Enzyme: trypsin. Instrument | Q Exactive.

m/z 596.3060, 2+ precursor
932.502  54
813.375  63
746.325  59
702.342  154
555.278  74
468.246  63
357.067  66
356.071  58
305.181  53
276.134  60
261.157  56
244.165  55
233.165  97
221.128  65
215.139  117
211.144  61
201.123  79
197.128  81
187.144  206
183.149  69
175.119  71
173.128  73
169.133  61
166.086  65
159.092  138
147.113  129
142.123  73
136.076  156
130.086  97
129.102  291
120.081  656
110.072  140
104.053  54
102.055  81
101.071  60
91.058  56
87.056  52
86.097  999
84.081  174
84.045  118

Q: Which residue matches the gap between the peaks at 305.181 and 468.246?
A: The step is 163.065; tyrosine (Y) has residue mass 163.063 and matches it.

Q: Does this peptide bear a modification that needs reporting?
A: No, none.

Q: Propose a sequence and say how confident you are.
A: {"LTFQFSYGTK": "confident"}

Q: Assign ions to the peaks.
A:
- L/I immonium, 86.097
- F immonium, 120.081
- y1-H2O+, 129.102
- a2+, 187.144
- K-NH3 immonium, 84.081
- Y immonium, 136.076
- y6+, 702.342
- y1+, 147.113
- Q-NH3 immonium, 84.045
- b2+, 215.139
- y1-NH3+, 130.086
- b2-H2O+, 197.128
- y5+, 555.278
- y4+, 468.246
- y7-NH3+, 813.375
- internal FQ, 276.134
- Q immonium, 101.071
- y3+, 305.181

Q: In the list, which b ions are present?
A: b2.

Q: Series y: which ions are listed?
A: y1, y3, y4, y5 and y6.